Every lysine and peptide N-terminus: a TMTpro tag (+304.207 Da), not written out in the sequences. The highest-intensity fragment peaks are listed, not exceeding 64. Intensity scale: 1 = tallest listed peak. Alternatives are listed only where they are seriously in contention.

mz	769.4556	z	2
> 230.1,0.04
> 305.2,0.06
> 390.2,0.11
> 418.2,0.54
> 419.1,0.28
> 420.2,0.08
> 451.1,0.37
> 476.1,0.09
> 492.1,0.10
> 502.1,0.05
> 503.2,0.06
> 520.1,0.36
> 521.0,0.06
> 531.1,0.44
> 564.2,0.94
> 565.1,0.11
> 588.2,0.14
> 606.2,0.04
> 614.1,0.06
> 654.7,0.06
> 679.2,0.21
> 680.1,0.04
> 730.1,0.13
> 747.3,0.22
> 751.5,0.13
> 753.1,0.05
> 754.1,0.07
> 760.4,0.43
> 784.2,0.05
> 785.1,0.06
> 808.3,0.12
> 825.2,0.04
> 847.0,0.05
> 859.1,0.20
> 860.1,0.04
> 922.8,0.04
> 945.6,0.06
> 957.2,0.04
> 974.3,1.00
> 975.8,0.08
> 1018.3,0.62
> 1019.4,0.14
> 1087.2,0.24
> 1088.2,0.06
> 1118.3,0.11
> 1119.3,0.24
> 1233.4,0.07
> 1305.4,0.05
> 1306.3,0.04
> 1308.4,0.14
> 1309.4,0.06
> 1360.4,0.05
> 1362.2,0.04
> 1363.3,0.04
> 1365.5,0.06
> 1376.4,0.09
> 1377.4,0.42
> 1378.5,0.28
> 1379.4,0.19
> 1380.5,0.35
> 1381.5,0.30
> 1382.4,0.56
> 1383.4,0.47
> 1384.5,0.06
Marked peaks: 451.1 = y1, 564.2 = y2, 679.2 = y3, 808.3 = y4, 1018.3 = y6, 1119.3 = y7, 520.1 = b2, 730.1 = b4, 859.1 = b5, 974.3 = b6, 1087.2 = b7, 502.1 = b2-18, 503.2 = b2-17, 957.2 = b6-17, 492.1 = a2, 760.4 = parent-18(2+), 521.0 = b2 M+1, 565.1 = y2 M+1, 680.1 = y3 M+1, 860.1 = b5 M+1, 1019.4 = y6 M+1, 1088.2 = b7 M+1
First choice: NTPLEDLK (confidence 99%)
PTMs: only the fixed ones
Monoisotopic mass: 1536.9009 Da
Intensity explained: 47%
Backbone bonds with an ion: 6 of 7
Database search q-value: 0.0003
Stretches of unproven order: P3-L4

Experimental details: Sampled organism(s): Bacillus phage SPO1. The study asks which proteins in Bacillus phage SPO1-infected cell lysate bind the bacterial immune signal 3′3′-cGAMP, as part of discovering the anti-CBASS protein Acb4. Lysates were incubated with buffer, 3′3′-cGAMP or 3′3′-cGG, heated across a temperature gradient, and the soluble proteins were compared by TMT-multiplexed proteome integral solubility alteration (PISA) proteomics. Sample details: material: phage-infected cell lysate; extract: soluble protein after heat treatment (PISA); multiplexed conditions: buffer control, 3′3′-cGAMP 200 µM, 3′3′-cGG 200 µM; heat gradient 48–58 °C. The proteins were cleaved with trypsin. MS/MS on Orbitrap Eclipse, fragmentation by CID. MS2 resolution: low (0.5 m/z tolerance).